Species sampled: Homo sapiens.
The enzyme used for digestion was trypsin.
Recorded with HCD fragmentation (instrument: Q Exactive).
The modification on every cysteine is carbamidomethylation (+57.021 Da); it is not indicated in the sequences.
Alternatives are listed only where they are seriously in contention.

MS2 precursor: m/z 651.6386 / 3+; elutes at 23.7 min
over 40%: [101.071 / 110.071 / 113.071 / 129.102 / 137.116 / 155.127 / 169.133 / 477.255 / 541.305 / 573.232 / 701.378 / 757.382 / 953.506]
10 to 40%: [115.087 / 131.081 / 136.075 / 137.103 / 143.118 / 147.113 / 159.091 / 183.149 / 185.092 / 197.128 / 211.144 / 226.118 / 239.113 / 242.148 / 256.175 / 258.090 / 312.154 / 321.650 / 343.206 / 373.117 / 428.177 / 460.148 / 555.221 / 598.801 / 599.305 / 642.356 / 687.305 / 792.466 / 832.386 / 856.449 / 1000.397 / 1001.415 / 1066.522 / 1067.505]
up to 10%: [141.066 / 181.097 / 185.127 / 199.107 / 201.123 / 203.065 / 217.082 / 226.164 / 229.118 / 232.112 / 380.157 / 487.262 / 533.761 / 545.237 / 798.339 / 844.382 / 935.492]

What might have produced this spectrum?
IPCDSPQSDPVDTPTSTK(+8.01) - 0.99

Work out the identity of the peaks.
101.071 -> imm. Q, 137.116 -> y1-H2O+, 155.127 -> y1+, 183.149 -> a2+, 211.144 -> b2+, 256.175 -> y2+, 312.154 -> int. DPV, 343.206 -> y3+, 373.117 -> int. PCD, 428.177 -> int. DSPQ, 460.148 -> int. PCDS, 477.255 -> y9++, 541.305 -> y5+, 545.237 -> a5+, 555.221 -> b5-H2O+, 573.232 -> b5+, 642.356 -> y6+, 757.382 -> y7+, 798.339 -> b7+, 856.449 -> y8+, 935.492 -> y9-H2O+, 953.506 -> y9+, 1000.397 -> b9+